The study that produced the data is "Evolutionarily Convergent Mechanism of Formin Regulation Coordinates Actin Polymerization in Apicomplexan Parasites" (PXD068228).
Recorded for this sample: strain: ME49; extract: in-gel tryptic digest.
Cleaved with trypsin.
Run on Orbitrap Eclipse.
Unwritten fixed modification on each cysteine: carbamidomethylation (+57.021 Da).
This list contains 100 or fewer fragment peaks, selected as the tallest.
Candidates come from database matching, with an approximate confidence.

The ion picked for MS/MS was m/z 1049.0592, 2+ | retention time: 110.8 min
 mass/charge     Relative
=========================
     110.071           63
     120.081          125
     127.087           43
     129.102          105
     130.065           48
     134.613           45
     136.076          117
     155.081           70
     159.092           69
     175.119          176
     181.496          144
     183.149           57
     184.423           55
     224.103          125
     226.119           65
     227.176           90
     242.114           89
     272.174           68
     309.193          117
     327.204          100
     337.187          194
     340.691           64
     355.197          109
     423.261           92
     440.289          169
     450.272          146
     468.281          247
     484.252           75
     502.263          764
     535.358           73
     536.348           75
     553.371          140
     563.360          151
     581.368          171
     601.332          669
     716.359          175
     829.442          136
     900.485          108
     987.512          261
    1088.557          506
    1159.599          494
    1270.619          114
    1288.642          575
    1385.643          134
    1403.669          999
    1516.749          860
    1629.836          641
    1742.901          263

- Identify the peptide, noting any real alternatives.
  GPSLLLLDEATSALDVPTER
Est. probability: 0.99
Runners-up: n/a

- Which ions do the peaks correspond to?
  127.087 (a2); 155.081 (b2); 175.119 (y1); 224.103 (b3-H2O); 227.176 (internal-LL); 242.114 (b3); 327.204 (a4); 337.187 (b4-H2O); 355.197 (b4); 440.289 (a5); 450.272 (b5-H2O); 468.281 (b5); 484.252 (y4-H2O); 502.263 (y4); 553.371 (a6); 563.360 (b6-H2O); 581.368 (b6); 601.332 (y5); 716.359 (y6); 829.442 (y7); 900.485 (y8); 987.512 (y9); 1088.557 (y10); 1159.599 (y11); 1270.619 (y12-H2O); 1288.642 (y12); 1385.643 (y13-H2O); 1403.669 (y13); 1516.749 (y14); 1629.836 (y15); 1742.901 (y16)

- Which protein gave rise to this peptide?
  ABC transporter transmembrane region domain-containing protein (TGME49_263740, S8GDA4), residues 919 to 938.

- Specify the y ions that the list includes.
  y1, y4, y5, y6, y7, y8, y9, y10, y11, y12, y13, y14, y15 and y16.

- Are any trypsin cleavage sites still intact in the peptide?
  No.

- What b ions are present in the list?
  b2, b3, b4, b5 and b6.